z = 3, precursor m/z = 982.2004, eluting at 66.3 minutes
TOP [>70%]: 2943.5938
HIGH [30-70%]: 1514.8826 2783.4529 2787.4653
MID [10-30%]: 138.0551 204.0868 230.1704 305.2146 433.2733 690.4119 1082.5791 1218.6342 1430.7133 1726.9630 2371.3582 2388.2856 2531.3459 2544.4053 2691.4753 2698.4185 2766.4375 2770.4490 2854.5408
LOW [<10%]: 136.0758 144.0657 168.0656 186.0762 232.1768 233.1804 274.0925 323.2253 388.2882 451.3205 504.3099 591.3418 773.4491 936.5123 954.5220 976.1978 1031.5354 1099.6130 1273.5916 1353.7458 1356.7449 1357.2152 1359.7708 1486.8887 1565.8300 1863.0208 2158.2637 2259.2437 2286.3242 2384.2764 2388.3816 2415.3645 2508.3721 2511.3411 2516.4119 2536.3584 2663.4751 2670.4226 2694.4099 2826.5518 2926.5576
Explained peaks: 1218.6342 y7; 1430.7133 y9 +PD; 1863.0208 y10 +K[TMTpro]; 433.2733 b1 +[TMTpro]-Q; 504.3099 b2 +A; 591.3418 b3 +S; 690.4119 b4 +V; 954.5220 b6 +TY; 1082.5791 b7 +Q; 1514.8826 b8 +K[TMTpro]; 1726.9630 b10 +PD; 773.4491 b5-H2O; 936.5123 b6-H2O; 1486.8887 a8; 976.1978 parent-H2O^3+; 1031.5354 internal PDK[TMTpro]QEE; 136.0758 immonium Y; 305.2146 tag ion
Peptide call: [TMTpro]-QASVTYQK[TMTpro]PDK[TMTpro]QEEFYA (confidence 99%)
Formula: C115[13C]21H209N25[15N]6O40
Calculated mass: 2943.5800 Da
Share of listed intensity explained: 27%
Cleavages seen: 8 of 16
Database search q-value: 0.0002
Organism: Rattus norvegicus
Precursor neutral mass: 2943.579 Da

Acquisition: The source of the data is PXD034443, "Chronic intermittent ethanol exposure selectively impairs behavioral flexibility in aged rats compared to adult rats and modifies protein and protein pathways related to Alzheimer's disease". The sample material stems from Rattus norvegicus. Sample conditions: material: hippocampus; time: young adult (8 weeks old at start); tmt mix: ethanol gavage and water gavage rats; fraction: 3. Digestion: trypsin. The instrument used was Q Exactive HF.